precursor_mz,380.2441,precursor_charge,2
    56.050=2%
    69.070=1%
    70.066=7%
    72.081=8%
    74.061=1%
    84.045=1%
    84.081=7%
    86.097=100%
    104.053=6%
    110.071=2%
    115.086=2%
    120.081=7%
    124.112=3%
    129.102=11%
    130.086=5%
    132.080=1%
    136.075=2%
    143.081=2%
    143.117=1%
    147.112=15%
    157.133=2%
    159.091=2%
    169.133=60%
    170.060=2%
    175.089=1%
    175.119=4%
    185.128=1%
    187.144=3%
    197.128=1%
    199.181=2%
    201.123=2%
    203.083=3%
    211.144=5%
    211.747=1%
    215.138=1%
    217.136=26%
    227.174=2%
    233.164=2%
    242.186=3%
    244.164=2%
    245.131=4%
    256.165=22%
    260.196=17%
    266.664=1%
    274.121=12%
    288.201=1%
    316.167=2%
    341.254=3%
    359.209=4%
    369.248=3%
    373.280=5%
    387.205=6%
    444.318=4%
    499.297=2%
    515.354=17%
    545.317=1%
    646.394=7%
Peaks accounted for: 147.112: y_1; 260.196: y_2; 373.280: y_3; 444.318: y_4; 515.354: y_5; 646.394: y_6; 245.131: b_2; 316.167: b_3; 387.205: b_4; 129.102: y_1-H2O; 130.086: y_1-NH3; 242.186: y_2-H2O; 217.136: a_2; 359.209: a_4; 115.086: AA-CO internal; 143.081: AA internal; 157.133: AL-CO internal; 175.089: MA-CO internal; 185.128: AL internal; 199.181: LL-CO internal; 203.083: MA internal; 227.174: LL internal; 256.165: AAL internal; 274.121: MAA internal; 369.248: AALL internal; 84.081: imm(K-NH3); 86.097: imm(L/I); 104.053: imm(M)
Best hit: LMAALLK, probability 0.50 / LMAALIK, probability 0.50
The I/L forms fit the peaks equally well.

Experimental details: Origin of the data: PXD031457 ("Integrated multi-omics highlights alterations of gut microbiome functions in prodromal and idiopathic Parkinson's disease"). The sample: organism: human gut metagenome; material: feces. Proteolytic enzyme: trypsin. MS instrument: Q Exactive HF.